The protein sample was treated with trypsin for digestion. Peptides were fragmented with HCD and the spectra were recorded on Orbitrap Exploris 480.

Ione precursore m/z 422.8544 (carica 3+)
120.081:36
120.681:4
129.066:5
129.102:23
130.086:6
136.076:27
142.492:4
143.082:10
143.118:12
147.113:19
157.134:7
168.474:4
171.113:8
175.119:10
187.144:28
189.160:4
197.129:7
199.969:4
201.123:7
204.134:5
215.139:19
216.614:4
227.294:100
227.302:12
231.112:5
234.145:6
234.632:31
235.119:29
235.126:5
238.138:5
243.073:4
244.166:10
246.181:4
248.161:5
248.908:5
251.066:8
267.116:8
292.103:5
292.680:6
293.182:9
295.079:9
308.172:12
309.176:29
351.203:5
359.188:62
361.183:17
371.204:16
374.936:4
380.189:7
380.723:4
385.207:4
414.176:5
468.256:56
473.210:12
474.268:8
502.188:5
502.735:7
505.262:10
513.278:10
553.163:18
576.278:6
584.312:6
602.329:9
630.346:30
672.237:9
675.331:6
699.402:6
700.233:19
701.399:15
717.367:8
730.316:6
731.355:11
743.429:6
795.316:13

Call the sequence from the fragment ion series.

The 3+ precursor ion, m/z 422.8544, has neutral mass 1265.541 Da.

The y ions, taken from the C-terminus, build up from water plus a proton (19.018):
y1 147.113: +128.095 = K
y2 234.145: +87.032 = S
y3 371.204: +137.059 = H
y4 468.256: +97.052 = P
From the end of the y ladder to the whole peptide (MH+): 798.29 = an unread stretch

The b ladder begins at 1.007 (a proton) and is read from the N-terminus:
b2 295.079: +294.072 = maybe M(+15.99) + M(+15.99)
b4 553.163: +258.084 = maybe E + E
b5 700.233: +147.070 = F

Given the precursor mass, the b ion at 700.233 and the y ion at 468.256 break bonds that are 99.07 apart: V

Putting the steps together: (294.072 Da)(258.084 Da)FVPHSK. This is not a full sequence.

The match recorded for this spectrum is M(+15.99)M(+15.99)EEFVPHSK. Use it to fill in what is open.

M(+15.99)M(+15.99) weighs 294.071, for the gap of 294.072.
EE weighs 258.085, for the gap of 258.084.
The peptide's calculated mass is 1265.542 Da.

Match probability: 0.99
Explained peaks:
* 468.256 = y(4)
* 120.081 = imm F
* 234.632 = y(4) 2+
* 129.102 = y(1)-H2O
* 700.233 = b(5)
* 147.113 = y(1)
* 553.163 = b(4)
* 371.204 = y(3)
* 295.079 = b(2)
* 672.237 = a(5)
* 234.145 = y(2)
* 130.086 = y(1)-NH3